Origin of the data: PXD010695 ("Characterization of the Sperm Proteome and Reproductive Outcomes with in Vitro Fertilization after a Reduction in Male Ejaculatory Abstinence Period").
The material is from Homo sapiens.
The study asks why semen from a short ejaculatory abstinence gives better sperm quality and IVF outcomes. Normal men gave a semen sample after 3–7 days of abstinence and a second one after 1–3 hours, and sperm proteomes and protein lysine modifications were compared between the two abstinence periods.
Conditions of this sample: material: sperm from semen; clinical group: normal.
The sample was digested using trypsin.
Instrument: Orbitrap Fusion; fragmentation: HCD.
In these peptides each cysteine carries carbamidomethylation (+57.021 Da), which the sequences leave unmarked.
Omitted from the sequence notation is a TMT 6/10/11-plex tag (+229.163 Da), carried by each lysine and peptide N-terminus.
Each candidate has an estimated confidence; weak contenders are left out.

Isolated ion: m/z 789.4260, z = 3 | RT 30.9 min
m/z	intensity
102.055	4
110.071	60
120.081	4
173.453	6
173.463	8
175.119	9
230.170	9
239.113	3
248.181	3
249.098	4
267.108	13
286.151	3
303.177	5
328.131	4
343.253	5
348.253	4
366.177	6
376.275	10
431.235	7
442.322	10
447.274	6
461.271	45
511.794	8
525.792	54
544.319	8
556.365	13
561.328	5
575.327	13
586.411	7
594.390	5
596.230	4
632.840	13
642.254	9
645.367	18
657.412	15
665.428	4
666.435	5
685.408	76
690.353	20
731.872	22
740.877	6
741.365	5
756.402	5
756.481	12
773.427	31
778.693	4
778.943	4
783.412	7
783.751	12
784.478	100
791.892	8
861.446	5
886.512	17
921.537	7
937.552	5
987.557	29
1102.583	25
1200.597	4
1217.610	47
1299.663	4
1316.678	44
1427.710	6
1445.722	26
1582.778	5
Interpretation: LVNEVHEVDDTIQTLQQR
Confidence: 99%
Modified residues: only the fixed ones; Calculated mass: 2365.2440 Da; Mass error: +5.1 ppm; Share of listed intensity explained: 88%; Backbone bonds with an ion: 17 of 17; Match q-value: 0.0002; Protein match: Tektin-3 (TEKT3, Q9BXF9); Organism: Homo sapiens
Assignments:
102.055	4	immonium E
110.071	60	immonium H
120.081	4	none
173.453	6	none
173.463	8	none
175.119	9	y1+
230.170	9	intact tag
239.113	3	internal-HE-CO
248.181	3	none
249.098	4	internal-HE-H2O
267.108	13	internal-HE
286.151	3	y2-NH3+
303.177	5	y2+
328.131	4	none
343.253	5	b1+
348.253	4	none
366.177	6	internal-EVH
376.275	10	none
431.235	7	y3+
442.322	10	b2+
447.274	6	none
461.271	45	b6++
511.794	8	none
525.792	54	b7++
544.319	8	y4+
556.365	13	b3+
561.328	5	none
575.327	13	b8++
586.411	7	none
594.390	5	none
596.230	4	none
632.840	13	b9++
642.254	9	none
645.367	18	y5+
657.412	15	a4+
665.428	4	none
666.435	5	none
685.408	76	b4+
690.353	20	b10++
731.872	22	b11-H2O++
740.877	6	b11++
741.365	5	none
756.402	5	y6-NH3+
756.481	12	a5+
773.427	31	y6+
778.693	4	none
778.943	4	none
783.412	7	p-H2O+++
783.751	12	p-NH3+++
784.478	100	b5+
791.892	8	y13++
861.446	5	b13++
886.512	17	y7+
921.537	7	b6+
937.552	5	none
987.557	29	y8+
1102.583	25	y9+
1200.597	4	none
1217.610	47	y10+
1299.663	4	y11-NH3+
1316.678	44	y11+
1427.710	6	y12-H2O+
1445.722	26	y12+
1582.778	5	y13+